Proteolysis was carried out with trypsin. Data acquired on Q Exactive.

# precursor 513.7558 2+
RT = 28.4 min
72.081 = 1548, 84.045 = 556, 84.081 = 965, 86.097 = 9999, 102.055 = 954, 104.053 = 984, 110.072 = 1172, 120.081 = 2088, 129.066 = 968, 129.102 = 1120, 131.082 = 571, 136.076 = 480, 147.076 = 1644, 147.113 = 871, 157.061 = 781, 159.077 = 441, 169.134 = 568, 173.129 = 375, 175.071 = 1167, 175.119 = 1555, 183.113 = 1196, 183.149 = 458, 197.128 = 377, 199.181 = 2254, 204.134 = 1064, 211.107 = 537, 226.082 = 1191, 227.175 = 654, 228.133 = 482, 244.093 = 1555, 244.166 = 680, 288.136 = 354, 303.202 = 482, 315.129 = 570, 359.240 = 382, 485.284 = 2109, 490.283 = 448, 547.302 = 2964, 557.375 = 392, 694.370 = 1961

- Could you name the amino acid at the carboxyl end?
  The residue is arginine (R).

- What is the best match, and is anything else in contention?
  SSSAFGMLAR
P(correct): 0.99

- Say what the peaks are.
    86.097 Imm-L/I
  104.053 Imm-M
  120.081 Imm-F
  131.082 SA-CO internal
  147.076 a2
  157.061 b2-H2O
  159.077 SA internal
  175.071 b2
  175.119 y1
  244.093 b3-H2O
  315.129 b4-H2O
  359.240 y3
  490.283 y4
  547.302 y5
  694.370 y6